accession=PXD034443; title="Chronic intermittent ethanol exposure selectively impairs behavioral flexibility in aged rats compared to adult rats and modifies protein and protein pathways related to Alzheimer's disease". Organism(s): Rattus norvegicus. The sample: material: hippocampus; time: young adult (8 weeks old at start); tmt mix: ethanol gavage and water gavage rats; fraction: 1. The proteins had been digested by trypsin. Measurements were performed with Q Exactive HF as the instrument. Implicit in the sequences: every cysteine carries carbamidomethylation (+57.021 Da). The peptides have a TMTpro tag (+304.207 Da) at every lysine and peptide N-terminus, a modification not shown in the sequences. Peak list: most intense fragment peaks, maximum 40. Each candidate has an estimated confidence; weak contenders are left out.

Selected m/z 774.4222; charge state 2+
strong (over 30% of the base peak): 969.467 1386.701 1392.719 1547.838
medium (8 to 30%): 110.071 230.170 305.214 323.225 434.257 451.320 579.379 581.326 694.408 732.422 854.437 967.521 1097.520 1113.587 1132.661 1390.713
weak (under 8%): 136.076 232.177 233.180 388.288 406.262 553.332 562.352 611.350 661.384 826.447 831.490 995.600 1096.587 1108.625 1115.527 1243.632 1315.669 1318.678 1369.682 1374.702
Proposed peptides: {"EFLCDQK": "99%"}
Modifications: only the fixed ones; Formula: C56[13C]14H112N12[15N]4O20S; Calculated monoisotopic mass: 1546.8311 Da; Explained intensity: 51%; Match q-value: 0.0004; Organism: Rattus norvegicus
Assigned peaks: 451.320 = y1; 579.379 = y2; 967.521 = y5; 434.257 = b1; 581.326 = b2; 694.408 = b3; 854.437 = b4; 969.467 = b5; 1097.520 = b6; 562.352 = y2-NH3; 1096.587 = y6-H2O; 406.262 = a1; 553.332 = a2; 826.447 = a4; 1547.838 = parent; 305.214 = intact tag